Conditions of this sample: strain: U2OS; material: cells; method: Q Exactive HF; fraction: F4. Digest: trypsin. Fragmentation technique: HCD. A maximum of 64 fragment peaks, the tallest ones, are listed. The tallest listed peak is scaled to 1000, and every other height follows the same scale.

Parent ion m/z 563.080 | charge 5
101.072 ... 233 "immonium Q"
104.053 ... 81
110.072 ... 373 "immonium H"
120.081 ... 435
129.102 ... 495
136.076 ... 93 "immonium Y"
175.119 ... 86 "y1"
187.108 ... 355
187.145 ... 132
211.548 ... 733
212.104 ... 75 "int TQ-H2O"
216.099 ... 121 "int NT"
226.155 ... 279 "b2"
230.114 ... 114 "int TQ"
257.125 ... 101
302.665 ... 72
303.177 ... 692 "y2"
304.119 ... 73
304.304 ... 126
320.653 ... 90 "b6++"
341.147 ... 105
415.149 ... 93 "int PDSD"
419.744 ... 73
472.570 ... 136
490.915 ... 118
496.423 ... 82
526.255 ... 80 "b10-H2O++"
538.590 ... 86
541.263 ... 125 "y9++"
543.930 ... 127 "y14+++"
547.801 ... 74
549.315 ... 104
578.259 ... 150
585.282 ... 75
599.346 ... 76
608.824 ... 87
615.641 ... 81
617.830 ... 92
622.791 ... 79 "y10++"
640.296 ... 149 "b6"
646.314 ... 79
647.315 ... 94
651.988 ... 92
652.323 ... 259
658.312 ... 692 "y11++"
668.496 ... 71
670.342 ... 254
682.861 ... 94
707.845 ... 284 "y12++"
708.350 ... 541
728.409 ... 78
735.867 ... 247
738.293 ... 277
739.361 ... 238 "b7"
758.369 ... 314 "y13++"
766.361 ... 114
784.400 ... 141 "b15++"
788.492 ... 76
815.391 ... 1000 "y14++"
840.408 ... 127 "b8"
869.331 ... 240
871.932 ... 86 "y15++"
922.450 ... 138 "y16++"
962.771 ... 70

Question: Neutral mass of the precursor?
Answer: By the relation M = (m/z − 1.00728) × 5, M is 2810.364 Da.

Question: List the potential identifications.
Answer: PKPDSDVTQTINTVAYHARPDSDQR 99%

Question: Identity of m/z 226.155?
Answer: Peak at m/z 226.155, assigned b2: the first 2 residues (PK), charge 1+.